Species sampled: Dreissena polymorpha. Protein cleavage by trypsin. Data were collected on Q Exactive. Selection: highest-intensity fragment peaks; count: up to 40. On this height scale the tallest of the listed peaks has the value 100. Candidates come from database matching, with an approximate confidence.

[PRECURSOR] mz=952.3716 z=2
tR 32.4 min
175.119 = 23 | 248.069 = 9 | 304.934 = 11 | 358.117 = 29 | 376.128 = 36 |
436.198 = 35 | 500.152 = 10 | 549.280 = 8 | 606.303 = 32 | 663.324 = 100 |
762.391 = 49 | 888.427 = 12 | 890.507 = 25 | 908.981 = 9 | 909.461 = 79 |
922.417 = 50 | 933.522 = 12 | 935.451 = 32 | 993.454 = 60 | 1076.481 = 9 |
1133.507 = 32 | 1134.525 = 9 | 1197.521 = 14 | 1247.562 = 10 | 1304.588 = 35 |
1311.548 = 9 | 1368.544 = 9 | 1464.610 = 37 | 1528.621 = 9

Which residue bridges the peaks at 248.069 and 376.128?
A gap of 128.059 fits glutamine (Q), residue mass 128.059.

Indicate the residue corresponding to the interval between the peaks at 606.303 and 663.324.
The gap is 57.021, which matches glycine (G), residue mass 57.021.

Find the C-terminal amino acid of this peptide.
Arginine, R.

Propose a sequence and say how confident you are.
C[+57.0215]SQC[+57.0215]GNGM[+15.9949]AC[+57.0215]VGGLC[+57.0215]TR - 0.99

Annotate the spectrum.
{"y_1": 175.119, "b_2": 248.069, "b_3-H2O": 358.117, "b_3": 376.128, "y_3": 436.198, "y_4": 549.280, "y_5": 606.303, "y_6": 663.324, "y_7": 762.391, "y_8": 922.417, "y_9": 993.454, "y_11": 1197.521, "y_12-CH4SO": 1247.562, "y_13-CH4SO": 1304.588, "y_12": 1311.548, "y_14-CH4SO": 1464.610, "y_14": 1528.621}

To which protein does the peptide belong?
SCP domain-containing protein (DPMN_187403, A0A9D4DN97), residues 179 to 195.

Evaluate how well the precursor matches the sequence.
That is an error of +1.2 ppm, since the calculated m/z is 952.3704.

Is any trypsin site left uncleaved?
None.